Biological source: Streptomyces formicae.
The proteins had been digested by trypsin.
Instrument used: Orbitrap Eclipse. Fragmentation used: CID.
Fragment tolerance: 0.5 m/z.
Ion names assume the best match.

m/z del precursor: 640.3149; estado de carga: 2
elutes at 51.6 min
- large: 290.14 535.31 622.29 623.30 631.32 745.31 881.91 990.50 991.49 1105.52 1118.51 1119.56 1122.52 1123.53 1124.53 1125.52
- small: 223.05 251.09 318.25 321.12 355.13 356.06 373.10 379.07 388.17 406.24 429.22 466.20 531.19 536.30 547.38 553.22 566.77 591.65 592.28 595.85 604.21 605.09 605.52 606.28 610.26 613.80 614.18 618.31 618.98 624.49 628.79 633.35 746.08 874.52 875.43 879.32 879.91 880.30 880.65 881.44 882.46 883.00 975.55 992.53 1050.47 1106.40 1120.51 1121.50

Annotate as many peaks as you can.
y2: 290.14
y3-NH3: 388.17
b1: 406.24
b2: 535.31
b2 M+1: 536.30
b3: 592.28
prec-H2O(2+): 631.32
y6: 745.31
y7: 874.52
b5: 875.43
b6: 990.50
b6 M+1: 991.49
b7: 1105.52
b7 M+1: 1106.40

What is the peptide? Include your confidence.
{"(tmtpro)-TEGPWDDR": "99%"}

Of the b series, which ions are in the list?
b1, b2, b3, b5, b6 and b7.

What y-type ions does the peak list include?
y2, y6 and y7.

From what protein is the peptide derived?
TolB protein (KY5_0227c, A0A291Q171), residues 133 to 140.

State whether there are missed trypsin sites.
None.